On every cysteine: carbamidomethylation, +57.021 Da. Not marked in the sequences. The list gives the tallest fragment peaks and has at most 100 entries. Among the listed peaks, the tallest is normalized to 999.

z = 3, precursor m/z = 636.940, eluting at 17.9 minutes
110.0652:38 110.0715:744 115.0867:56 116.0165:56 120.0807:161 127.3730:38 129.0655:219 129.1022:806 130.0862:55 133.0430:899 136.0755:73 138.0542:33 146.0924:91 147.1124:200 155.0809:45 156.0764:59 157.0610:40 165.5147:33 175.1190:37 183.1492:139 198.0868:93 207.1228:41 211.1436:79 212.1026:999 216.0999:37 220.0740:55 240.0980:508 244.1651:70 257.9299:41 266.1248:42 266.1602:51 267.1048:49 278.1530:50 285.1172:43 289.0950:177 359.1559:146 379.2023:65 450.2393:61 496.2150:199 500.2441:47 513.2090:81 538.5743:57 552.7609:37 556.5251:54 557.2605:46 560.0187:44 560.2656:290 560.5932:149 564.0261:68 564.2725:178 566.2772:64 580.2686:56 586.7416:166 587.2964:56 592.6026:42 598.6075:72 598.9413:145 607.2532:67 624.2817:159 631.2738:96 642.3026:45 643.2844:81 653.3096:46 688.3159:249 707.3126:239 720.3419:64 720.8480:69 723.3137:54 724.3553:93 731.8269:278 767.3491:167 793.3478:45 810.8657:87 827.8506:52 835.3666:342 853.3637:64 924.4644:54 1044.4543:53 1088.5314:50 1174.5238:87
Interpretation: AGCSASGACYSLHHATMK
Reliability: good
Modified residues: only the fixed ones
Molecular formula: C77H121N25O26S3
Source protein: C-type lectin domain family 14 member A (CLEC14A, Q86T13)
Location: 29-46
Species: Homo sapiens
Order taken from the database: A1-G2, G7-A8, C9-Y10, S11-L12
Explained peaks:
147.11: y1
278.15: y2
379.20: y3
450.24: y4
587.30: y5
724.36: y6
924.46: y8
624.28: y10 2+
688.32: y12 2+
731.83: y13 2+
767.35: y14 2+
810.87: y15 2+
129.07: b2
289.10: b3
129.10: y1-H2O
130.09: y1-NH3
723.31: y13-NH3 2+
110.07: imm(H)
133.04: imm(C(cam))
136.08: imm(Y)

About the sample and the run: The specimen is from Homo sapiens. Fragmentation was done with HCD.